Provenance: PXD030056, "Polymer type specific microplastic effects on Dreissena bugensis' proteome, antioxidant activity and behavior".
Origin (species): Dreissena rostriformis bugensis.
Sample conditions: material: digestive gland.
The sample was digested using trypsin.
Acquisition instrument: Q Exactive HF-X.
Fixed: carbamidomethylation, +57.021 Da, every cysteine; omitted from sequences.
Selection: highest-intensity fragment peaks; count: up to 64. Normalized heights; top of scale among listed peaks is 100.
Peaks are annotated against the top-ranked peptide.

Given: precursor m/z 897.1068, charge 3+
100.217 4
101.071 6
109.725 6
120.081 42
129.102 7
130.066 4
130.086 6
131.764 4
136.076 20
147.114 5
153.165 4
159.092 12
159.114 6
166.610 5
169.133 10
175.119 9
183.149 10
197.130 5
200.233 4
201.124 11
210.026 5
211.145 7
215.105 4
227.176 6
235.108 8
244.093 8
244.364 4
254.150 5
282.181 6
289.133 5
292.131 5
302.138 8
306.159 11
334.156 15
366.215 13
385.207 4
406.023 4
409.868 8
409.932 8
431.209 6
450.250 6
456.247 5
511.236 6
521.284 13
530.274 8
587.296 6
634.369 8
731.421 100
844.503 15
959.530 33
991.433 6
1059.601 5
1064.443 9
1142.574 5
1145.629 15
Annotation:
  175.119 y1
  450.250 y3
  521.284 y4
  634.369 y5
  731.421 y6
  366.215 y6^2
  844.503 y7
  959.530 y8
  1145.629 y10
  334.156 b2
  431.209 b3
  530.274 b4
  587.296 b5
  306.159 a2
  169.133 int PV-CO
  183.149 int IP-CO
  197.130 int PV
  211.145 int IP
  215.105 int VD
  235.108 int FS
  244.093 int QD
  254.150 int PVG
  282.181 int PLA
  292.131 int YQ
  511.236 int PVGPC
  101.071 imm. Q
  120.081 imm. F
  136.076 imm. Y
  159.092 imm. W
Potential peptides:
  WFPVGPCFYQDFSVDIPLAFQR, probability 90%
Mods: only the fixed ones
Calculated mass: 2688.2835 Da
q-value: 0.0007
Protein: Secretory carrier-associated membrane protein (DPMN_110234, A0A9D4KBR6)
Location: 127-148